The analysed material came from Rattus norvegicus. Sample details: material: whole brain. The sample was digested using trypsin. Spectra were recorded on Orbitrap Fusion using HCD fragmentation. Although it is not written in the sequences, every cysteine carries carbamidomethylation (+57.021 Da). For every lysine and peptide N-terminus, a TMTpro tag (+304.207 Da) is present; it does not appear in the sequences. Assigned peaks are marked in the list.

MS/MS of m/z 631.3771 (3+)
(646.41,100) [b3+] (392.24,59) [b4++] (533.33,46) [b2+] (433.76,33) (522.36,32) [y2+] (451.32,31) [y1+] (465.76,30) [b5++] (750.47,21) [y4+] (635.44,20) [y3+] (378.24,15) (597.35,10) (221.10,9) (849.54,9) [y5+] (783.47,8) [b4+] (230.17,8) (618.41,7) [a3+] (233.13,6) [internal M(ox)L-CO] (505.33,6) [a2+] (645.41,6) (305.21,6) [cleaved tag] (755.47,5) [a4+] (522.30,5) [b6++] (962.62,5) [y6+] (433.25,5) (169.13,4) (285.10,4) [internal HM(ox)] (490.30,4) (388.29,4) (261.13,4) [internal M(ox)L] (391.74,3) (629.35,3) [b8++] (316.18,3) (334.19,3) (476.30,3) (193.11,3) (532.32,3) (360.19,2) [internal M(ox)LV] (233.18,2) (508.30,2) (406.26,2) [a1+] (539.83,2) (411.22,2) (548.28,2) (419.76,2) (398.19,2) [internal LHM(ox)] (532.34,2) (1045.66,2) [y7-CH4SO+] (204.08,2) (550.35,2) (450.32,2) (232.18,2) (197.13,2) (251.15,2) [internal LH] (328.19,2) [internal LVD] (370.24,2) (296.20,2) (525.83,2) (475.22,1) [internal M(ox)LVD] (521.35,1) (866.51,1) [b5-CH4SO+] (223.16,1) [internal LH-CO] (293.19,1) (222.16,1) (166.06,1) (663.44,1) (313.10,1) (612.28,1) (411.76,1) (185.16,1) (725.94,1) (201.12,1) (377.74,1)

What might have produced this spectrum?
1. EVLHM(ox)LVDLAK - 0.99

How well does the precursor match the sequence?
From the calculated m/z, 631.3772, an error of -0.2 ppm follows.